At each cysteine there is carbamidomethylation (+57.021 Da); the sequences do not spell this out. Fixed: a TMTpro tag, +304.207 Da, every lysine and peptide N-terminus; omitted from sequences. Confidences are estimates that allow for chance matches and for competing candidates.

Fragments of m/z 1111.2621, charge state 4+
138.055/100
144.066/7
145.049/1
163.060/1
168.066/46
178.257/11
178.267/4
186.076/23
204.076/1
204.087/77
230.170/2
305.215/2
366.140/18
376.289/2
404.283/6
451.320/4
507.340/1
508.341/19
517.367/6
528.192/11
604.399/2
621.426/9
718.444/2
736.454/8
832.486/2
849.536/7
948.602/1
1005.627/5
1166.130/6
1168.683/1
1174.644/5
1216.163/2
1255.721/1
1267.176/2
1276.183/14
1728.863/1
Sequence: VISNNCTSYGVLDIGK carrying about 2093 Da of N-glycan of unsettled composition, taking the precursor as the M+1 isotope peak
Reliability: fairly high, 90%
Assigned peaks:
138.06	HexNAc fragment oxonium
144.07	HexNAc fragment oxonium
168.07	HexNAc-2H2O oxonium
186.08	HexNAc-H2O oxonium
204.09	HexNAc oxonium
305.22	whole tag
366.14	HexHexNAc oxonium
376.29	a1
404.28	b1
451.32	y1
508.34	y2
517.37	b2
528.19	Hex2HexNAc oxonium
604.40	b3
621.43	y3
718.44	b4
736.45	y4
832.49	b5
849.54	y5
948.60	y6
1005.63	y7
1168.68	y8
1174.64	Y0^2+
1255.72	y9
1276.18	Y1^2+

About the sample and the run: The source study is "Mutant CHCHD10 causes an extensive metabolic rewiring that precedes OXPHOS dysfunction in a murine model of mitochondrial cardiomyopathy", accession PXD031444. Sampled organism(s): Mus musculus. Conditions of this sample: material: heart. Digestion protease: trypsin. MS instrument: Orbitrap Fusion Lumos | fragmentation: HCD.